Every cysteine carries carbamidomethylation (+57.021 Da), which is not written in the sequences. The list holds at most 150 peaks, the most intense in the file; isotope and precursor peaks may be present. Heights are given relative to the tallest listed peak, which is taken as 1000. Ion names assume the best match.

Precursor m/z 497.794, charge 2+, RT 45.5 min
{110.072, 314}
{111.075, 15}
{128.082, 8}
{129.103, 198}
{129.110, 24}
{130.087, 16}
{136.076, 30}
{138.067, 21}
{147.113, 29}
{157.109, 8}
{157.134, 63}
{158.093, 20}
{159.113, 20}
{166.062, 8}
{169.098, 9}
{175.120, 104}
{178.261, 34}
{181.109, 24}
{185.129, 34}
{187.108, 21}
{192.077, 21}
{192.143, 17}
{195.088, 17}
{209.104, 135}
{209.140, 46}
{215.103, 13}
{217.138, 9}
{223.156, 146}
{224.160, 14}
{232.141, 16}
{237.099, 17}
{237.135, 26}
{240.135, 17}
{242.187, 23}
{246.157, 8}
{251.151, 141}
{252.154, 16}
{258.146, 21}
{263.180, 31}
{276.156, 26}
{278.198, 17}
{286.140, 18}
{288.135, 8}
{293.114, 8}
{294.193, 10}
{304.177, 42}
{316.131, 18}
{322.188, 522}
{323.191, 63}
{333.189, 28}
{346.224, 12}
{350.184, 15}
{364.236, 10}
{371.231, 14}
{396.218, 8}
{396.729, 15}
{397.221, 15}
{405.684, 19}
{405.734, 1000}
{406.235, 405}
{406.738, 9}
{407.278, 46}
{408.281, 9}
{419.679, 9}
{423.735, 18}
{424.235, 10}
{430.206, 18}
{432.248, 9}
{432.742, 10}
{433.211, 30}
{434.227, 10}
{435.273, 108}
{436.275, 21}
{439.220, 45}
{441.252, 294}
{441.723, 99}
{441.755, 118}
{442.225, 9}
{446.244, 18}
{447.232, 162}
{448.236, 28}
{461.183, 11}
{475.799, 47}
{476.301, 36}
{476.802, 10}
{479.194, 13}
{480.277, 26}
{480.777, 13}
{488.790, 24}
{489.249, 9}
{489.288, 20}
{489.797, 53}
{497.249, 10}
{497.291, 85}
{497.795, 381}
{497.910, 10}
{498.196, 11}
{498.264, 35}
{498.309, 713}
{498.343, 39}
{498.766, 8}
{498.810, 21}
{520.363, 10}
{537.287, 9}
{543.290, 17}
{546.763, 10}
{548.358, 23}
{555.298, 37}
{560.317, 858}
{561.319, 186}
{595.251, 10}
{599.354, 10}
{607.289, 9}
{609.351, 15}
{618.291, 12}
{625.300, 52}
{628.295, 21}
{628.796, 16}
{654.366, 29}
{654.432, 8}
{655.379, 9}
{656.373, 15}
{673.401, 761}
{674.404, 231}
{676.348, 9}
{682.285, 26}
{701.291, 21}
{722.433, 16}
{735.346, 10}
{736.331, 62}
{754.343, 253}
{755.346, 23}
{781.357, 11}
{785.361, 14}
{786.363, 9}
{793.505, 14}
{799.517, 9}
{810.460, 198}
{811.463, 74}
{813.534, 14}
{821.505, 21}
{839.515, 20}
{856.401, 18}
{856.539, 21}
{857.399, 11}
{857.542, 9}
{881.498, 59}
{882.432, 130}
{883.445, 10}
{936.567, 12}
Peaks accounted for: 175.120: y1; 232.141: y2; 333.189: y3; 447.232: y4; 560.317: y5; 673.401: y6; 810.460: y7; 405.734: y7 2+; 881.498: y8; 441.252: y8 2+; 185.129: b2; 322.188: b3; 435.273: b4; 548.358: b5; 157.109: y1-H2O; 158.093: y1-NH3; 430.206: y4-NH3; 543.290: y5-NH3; 656.373: y6-NH3; 396.729: y7-H2O 2+; 397.221: y7-NH3 2+; 432.248: y8-H2O 2+; 432.742: y8-NH3 2+; 304.177: b3-H2O; 157.134: a2; 294.193: a3; 407.278: a4; 520.363: a5; 488.790: parent-H2O 2+; 497.795: parent 2+; 181.109: AH-CO internal; 209.104: AH internal; 223.156: HI-CO internal; 251.151: HI internal; 364.236: HIL internal; 110.072: immonium H; 111.075: immonium H isotope; 224.160: HI-CO internal isotope; 252.154: HI internal isotope; 323.191: b3 isotope; 406.235: y7 2+ isotope; 406.738: y7 2+ 2nd isotope; 408.281: a4 isotope; 436.275: b4 isotope; 441.755: y8 2+ isotope; 448.236: y4 isotope; 489.288: parent-H2O 2+ isotope; 561.319: y5 isotope; 674.404: y6 isotope; 811.463: y7 isotope
Best match: IAHILNTGR (confidence 0.99)
Modifications: none; Molecular formula: C43H75N15O12; Intensity explained: 68%; Bonds covered: 8 of 8; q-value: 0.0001; Protein: DNA 3'-5' helicase (uvrD2, Q2K6E9); Precursor neutral mass: 993.573 Da
Probably mixed in: IKEWYEK [z=2] - 147.113: y1; 242.187: b2; 276.156: y2; 371.231: b3; 439.220: y3; 625.300: y4; 754.343: y5; 882.432: y6

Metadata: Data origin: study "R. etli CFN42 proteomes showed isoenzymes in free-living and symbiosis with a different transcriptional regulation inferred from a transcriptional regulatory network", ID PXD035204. Sample source (organism): Rhizobium etli CFN 42. Sample details: strain: CFN42; material: free-living cells; setting: free-living culture; time: 6 h growth; medium: minimal medium with ammonium chloride and succinate. The protein sample was treated with trypsin for digestion. Tandem mass spectra were obtained on LTQ by means of HCD fragmentation.